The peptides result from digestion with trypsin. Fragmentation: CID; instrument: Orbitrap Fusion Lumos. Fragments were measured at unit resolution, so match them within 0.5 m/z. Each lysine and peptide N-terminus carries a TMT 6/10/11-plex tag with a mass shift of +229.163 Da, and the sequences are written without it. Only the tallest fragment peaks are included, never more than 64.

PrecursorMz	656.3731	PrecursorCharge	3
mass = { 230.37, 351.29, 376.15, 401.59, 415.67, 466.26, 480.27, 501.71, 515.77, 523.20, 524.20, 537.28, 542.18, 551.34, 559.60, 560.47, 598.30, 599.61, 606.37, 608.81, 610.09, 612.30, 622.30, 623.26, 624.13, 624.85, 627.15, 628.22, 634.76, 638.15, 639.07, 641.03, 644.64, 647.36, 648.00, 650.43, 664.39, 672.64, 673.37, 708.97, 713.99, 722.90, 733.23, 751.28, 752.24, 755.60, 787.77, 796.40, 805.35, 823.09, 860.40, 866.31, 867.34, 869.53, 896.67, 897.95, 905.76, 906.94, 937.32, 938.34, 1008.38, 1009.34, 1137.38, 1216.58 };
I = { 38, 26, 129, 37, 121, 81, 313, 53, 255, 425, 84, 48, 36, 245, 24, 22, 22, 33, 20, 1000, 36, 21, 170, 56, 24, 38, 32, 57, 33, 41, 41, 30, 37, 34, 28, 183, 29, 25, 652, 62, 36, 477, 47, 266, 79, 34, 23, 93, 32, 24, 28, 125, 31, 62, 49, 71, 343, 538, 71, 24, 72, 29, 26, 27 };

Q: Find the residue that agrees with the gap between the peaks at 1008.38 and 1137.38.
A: The peaks are 129.00 apart, matching glutamate (E) with residue mass 129.04.

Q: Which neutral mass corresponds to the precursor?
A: 1966.097 Da, found by subtracting 1.00728 from the m/z and multiplying the difference by 3.

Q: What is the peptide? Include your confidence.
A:
  KNEEAADEVFK, firm

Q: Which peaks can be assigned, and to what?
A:
mz,ion
376.15,y1
415.67,b3 2+
480.27,b4 2+
515.77,b5 2+
523.20,y2
524.20,y2 M+1
551.34,b6 2+
608.81,b7 2+
622.30,y3
623.26,y3 M+1
650.43,p-H2O 3+
673.37,a2 or b8 2+
722.90,b9 2+
751.28,y4
752.24,y4 M+1
796.40,b10 2+
866.31,y5
867.34,y5 M+1
937.32,y6
938.34,y6 M+1
1008.38,y7
1009.34,y7 M+1
1137.38,y8
1216.58,b7